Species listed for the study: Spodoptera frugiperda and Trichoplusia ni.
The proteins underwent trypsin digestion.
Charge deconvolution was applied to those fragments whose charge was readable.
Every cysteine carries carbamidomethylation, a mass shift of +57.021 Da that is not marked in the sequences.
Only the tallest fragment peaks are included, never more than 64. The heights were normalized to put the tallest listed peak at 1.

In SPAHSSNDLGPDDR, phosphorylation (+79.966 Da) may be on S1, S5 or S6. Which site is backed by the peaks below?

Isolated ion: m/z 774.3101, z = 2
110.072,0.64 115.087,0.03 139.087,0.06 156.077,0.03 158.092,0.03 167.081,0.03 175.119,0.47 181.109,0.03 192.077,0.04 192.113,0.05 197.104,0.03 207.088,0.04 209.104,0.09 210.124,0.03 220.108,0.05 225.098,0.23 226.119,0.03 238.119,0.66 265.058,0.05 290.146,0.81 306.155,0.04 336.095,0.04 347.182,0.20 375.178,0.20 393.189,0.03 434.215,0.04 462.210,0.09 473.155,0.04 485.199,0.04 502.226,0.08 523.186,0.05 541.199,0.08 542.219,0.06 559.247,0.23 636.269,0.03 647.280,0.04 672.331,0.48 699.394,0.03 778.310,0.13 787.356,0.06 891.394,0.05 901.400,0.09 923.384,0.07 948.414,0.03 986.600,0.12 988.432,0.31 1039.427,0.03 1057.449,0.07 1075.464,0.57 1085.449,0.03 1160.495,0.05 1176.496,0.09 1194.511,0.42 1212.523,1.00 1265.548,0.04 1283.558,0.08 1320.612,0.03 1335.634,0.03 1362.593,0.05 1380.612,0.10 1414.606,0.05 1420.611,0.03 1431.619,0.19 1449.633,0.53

ion(s): y10 at 1075.464, y11 at 1212.523 and y13 at 1380.612 | fits: S1 | does not fit: S5. The assignment to S1 agrees with y9 at 988.432, y10 at 1075.464 and y11 at 1212.523, while the assignment to S6 does not. The modified residue is S1: S[Phospho]PAHSSNDLGPDDR.

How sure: 99%
Matched peaks:
110.07 → imm H
158.09 → y1-NH3
167.08 → b2-H3PO4
175.12 → y1
181.11 → internal-AH-CO
197.10 → internal-HS-CO
207.09 → internal-HS-H2O
209.10 → internal-AH
225.10 → internal-HS
238.12 → b3-H3PO4
265.06 → b2
290.15 → y2
306.16 → internal-PAH
336.10 → b3
375.18 → b4-H3PO4
393.19 → internal-PAHS
462.21 → b5-H3PO4
473.16 → b4
485.20 → y4-NH3
502.23 → y4
542.22 → y5-NH3
559.25 → y5
672.33 → y6
778.31 → b8-H3PO4
787.36 → y7
891.39 → b9-H3PO4
901.40 → y8
948.41 → b10-H3PO4
988.43 → y9
1057.45 → y10-H2O
1075.46 → y10
1160.50 → b12-H3PO4
1194.51 → y11-H2O
1212.52 → y11
1265.55 → y12-H2O
1283.56 → y12
1362.59 → y13-H2O
1380.61 → y13